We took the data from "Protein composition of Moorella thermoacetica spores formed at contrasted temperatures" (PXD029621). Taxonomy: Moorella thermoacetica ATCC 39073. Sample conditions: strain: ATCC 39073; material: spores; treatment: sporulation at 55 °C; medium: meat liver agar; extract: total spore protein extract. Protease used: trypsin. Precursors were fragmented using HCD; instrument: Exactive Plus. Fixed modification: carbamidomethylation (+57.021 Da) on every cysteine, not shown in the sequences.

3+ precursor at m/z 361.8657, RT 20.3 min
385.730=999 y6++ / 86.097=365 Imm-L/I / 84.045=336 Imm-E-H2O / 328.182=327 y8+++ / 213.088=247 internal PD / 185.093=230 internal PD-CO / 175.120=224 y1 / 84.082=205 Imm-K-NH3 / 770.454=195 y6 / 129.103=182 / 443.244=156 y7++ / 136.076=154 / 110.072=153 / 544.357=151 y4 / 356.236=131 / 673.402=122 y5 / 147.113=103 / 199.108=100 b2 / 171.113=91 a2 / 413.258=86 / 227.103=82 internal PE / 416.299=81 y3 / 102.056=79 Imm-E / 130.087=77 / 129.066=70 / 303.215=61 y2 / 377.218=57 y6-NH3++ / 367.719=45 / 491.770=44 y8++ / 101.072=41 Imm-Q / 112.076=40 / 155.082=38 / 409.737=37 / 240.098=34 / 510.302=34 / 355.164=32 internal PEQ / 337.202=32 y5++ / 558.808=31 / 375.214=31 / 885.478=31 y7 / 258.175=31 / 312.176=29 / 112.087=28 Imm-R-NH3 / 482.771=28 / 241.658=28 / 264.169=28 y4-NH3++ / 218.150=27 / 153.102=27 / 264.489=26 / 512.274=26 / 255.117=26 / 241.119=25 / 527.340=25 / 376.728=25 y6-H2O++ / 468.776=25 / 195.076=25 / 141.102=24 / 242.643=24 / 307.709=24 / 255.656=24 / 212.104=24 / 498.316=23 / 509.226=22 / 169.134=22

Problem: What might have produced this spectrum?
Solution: TPDPEQLKR (prob. 99%)